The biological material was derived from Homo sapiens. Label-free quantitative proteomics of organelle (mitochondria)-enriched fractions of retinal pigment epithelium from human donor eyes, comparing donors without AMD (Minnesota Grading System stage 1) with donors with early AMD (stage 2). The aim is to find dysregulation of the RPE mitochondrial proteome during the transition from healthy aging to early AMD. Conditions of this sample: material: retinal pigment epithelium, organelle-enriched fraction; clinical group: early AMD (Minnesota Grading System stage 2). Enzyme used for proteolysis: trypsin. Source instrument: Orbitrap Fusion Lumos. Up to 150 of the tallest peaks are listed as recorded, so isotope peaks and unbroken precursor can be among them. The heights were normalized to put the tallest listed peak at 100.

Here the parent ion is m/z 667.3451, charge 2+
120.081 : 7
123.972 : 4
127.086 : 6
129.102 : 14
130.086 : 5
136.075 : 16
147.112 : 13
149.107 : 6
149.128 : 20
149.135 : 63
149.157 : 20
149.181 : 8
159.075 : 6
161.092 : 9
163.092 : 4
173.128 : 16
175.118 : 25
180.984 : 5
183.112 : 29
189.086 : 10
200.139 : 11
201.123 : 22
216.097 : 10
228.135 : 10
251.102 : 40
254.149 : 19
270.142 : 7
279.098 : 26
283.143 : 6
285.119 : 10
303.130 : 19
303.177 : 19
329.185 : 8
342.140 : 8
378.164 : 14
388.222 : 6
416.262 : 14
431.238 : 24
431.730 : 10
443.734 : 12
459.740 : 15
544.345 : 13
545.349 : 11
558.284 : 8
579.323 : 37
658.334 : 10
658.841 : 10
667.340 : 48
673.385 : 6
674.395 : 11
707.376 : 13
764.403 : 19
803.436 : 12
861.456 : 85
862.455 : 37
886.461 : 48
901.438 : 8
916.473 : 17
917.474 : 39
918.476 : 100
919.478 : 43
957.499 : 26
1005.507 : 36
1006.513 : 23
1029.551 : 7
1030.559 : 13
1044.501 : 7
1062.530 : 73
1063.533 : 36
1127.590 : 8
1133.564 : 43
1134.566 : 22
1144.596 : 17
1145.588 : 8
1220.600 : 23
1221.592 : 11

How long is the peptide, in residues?
The peptide has 13 residues.

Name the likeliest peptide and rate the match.
LSAGSGPGQYLQR (99%)

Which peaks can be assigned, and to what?
175.118 (y1) | 303.177 (y2) | 416.262 (y3) | 579.323 (y4) | 707.376 (y5) | 764.403 (y6) | 861.456 (y7) | 918.476 (y8) | 459.740 (y8++) | 1005.507 (y9) | 1062.530 (y10) | 1133.564 (y11) | 1220.600 (y12) | 201.123 (b2) | 329.185 (b4) | 558.284 (y11-H2O++) | 183.112 (b2-H2O) | 254.149 (b3-H2O) | 173.128 (a2) | 658.334 (prec-H2O++) | 667.340 (prec++) | 159.075 (int. SA) | 216.097 (int. SAG) | 303.130 (int. SAGS) | 136.075 (Y immonium) | 658.841 (prec-H2O++ isotope) | 862.455 (y7 isotope) | 919.478 (y8 isotope) | 1006.513 (y9 isotope) | 1063.533 (y10 isotope) | 1134.566 (y11 isotope)

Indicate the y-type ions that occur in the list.
y1, y2, y3, y4, y5, y6, y7, y8, y9, y10, y11 and y12.